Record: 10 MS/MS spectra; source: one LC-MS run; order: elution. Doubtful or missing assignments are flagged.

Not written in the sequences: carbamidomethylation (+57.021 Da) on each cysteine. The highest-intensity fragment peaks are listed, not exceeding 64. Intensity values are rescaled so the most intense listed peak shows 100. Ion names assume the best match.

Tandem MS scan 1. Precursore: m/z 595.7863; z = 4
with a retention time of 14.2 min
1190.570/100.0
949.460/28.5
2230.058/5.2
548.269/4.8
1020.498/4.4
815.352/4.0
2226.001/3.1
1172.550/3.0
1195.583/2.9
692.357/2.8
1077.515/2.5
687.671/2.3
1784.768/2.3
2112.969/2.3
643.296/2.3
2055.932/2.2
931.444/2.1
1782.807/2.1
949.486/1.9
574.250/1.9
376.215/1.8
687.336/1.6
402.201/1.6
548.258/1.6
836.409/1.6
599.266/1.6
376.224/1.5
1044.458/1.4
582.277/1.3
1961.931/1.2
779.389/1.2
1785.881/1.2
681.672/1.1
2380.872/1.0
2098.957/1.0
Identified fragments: nothing assigned
Putative peptide: no reliable match

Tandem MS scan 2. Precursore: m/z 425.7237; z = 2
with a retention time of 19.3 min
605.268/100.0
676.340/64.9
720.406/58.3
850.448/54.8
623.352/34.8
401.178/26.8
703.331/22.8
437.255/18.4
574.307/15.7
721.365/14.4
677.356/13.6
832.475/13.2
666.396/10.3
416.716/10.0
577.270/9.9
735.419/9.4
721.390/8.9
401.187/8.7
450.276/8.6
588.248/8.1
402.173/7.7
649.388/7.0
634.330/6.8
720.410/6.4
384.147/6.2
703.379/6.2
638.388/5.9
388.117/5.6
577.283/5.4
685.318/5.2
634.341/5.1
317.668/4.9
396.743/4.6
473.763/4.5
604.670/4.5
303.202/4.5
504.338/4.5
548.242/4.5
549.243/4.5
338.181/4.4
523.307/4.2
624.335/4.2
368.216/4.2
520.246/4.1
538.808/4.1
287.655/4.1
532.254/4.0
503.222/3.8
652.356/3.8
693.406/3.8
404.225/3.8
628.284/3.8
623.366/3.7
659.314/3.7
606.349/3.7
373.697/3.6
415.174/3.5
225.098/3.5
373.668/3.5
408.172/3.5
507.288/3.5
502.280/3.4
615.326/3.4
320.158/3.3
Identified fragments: nothing assigned
Putative peptide: none found

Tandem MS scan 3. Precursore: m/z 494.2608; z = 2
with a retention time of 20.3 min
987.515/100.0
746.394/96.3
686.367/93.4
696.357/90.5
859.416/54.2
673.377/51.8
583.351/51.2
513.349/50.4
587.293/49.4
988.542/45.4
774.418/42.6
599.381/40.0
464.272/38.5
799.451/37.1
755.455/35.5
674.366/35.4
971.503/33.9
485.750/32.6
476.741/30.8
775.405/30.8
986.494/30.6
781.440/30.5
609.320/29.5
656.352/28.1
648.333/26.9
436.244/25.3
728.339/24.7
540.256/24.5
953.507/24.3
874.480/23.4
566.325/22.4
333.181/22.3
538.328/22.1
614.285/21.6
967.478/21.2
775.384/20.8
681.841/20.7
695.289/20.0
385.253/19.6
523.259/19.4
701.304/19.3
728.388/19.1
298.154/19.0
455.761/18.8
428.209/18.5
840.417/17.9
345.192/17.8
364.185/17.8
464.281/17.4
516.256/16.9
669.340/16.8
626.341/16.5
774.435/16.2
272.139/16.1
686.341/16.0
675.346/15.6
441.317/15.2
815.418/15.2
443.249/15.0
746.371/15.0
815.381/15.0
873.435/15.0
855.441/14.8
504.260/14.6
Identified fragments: {"333.181": "y3 +ADK", "609.320": "y5 +YL", "696.357": "y6 +S", "859.416": "y7 +Y", "485.750": "precursor-NH3++", "987.515": "precursor"}
Putative peptide: KYSYLADK (leaning)

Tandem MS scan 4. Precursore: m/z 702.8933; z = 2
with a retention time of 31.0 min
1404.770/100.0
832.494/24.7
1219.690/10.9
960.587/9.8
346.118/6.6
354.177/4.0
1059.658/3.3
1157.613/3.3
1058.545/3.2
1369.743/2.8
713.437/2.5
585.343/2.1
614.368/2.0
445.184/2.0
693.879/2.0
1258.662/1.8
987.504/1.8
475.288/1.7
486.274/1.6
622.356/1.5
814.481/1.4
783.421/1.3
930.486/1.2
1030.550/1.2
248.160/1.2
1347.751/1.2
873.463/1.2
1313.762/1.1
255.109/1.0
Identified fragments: nothing assigned
Putative peptide: no peptide assigned

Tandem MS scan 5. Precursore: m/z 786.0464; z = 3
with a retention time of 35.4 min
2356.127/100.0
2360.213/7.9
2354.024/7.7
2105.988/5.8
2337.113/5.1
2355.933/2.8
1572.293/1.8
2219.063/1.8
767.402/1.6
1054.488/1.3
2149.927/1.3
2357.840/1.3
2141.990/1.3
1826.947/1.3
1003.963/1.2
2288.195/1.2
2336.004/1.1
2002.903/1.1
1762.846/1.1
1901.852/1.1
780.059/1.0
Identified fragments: nothing assigned
Putative peptide: none found

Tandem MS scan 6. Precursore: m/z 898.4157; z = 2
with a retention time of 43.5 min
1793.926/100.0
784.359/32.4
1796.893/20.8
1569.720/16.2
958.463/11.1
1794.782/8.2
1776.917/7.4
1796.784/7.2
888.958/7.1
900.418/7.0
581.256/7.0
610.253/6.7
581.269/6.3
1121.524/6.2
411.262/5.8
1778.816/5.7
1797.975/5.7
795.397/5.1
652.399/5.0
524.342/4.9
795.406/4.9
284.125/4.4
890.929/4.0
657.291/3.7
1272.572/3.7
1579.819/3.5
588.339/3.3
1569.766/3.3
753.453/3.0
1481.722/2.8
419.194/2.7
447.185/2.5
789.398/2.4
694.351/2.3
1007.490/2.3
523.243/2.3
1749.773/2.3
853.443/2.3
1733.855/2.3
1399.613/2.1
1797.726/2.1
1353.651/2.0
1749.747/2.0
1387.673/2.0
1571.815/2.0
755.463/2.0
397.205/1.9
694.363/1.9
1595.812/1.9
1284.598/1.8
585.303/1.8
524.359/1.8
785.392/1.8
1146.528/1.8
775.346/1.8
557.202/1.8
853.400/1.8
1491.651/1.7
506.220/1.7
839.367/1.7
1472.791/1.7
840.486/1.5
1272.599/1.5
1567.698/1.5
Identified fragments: nothing assigned
Putative peptide: no peptide assigned

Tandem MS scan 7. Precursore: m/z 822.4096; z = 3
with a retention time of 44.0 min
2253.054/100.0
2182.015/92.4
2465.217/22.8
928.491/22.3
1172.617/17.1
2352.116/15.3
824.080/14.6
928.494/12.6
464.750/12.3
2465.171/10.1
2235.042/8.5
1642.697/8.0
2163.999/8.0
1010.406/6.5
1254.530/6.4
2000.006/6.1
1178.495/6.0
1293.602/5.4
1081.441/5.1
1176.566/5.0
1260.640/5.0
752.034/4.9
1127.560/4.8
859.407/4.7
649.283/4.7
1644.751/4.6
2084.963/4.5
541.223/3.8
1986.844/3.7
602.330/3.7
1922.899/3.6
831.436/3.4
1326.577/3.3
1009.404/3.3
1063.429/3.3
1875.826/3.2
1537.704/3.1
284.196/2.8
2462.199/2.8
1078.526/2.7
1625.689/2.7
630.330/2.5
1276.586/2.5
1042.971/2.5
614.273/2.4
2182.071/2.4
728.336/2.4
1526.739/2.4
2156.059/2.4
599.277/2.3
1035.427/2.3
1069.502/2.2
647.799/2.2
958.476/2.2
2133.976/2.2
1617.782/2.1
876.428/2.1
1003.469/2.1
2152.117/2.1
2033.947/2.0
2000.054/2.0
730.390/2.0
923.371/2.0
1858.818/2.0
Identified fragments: nothing assigned
Putative peptide: not identified

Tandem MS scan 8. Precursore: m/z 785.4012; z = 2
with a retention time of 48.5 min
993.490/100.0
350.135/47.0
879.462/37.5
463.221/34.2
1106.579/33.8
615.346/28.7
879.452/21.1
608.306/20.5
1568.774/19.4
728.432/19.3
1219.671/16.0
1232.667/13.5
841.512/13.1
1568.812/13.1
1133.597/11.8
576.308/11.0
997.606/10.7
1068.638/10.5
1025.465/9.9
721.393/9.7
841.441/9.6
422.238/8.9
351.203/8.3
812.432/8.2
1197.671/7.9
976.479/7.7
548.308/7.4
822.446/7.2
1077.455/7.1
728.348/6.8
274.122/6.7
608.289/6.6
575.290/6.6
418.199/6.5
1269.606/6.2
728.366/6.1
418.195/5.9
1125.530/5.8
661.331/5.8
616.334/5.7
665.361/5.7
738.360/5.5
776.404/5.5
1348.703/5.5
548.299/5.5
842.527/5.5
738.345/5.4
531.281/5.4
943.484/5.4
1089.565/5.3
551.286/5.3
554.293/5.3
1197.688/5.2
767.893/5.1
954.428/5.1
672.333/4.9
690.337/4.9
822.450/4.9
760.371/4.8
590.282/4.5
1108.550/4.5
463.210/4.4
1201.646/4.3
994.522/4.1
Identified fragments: nothing assigned
Putative peptide: no reliable match
Some peaks fit a peptide that may have been co-isolated: GYELINGTLGEAFGK [z=2] - b3 350.135, y3 351.203, y4 422.238, b4 463.221, y5 551.286, y6 608.306, y9 879.462, y11 1106.579, y12 1219.671, y13 1348.703

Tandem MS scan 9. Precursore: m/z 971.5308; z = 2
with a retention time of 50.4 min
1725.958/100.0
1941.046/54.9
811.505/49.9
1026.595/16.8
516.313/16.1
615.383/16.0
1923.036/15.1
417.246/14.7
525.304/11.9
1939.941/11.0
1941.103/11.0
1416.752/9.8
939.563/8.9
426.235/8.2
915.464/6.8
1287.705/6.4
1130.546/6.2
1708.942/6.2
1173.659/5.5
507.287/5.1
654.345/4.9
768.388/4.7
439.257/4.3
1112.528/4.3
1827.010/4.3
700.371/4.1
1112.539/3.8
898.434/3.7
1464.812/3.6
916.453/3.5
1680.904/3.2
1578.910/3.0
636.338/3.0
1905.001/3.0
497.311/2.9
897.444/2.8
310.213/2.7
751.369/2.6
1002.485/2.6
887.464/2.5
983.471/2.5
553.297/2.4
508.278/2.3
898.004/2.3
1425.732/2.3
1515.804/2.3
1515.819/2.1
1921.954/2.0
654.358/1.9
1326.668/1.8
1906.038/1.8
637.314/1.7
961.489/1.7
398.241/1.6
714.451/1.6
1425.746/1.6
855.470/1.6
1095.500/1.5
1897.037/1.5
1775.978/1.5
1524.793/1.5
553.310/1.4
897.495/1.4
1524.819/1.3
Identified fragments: nothing assigned
Putative peptide: none found
Some peaks fit a peptide that may have been co-isolated: NTPIVENFSQPVVVRLE [z=2] - y3 417.246, b4 426.235, y4 516.313, b5 525.304, y5 615.383, b6 654.345, y6 714.451, b7 768.388, y7 811.505, b8 915.464, y8 939.563, b9 1002.485, y9 1026.595, b10 1130.546, y10 1173.659, y11 1287.705, b12 1326.668, y12 1416.752, b13 1425.732, y13 1515.819, b15 1680.904, y15 1725.958, y16 1827.010

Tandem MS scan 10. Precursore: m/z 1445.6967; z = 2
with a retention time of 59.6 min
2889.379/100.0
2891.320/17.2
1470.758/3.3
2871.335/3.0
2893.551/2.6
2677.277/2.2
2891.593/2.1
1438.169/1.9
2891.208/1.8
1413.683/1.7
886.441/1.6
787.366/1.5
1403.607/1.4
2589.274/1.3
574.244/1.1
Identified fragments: nothing assigned
Putative peptide: unidentified

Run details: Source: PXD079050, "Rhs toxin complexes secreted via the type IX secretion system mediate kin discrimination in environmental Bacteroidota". The sample was prepared from Chryseobacterium nematophagum. The study asks how Rhs toxin complexes (RtnA, RtnB, RtnC) of Chryseobacterium nematophagum are secreted and whether secretion depends on the type IX secretion system. Culture supernatant proteins (secretomes) from wild type and a T9SS mutant were compared by label-free proteomics, three replicates each. The sample: material: culture supernatant (secreted proteins); time: overnight culture; extract: TCA precipitation. The proteins underwent trypsin digestion. The instrument used was timsTOF HT.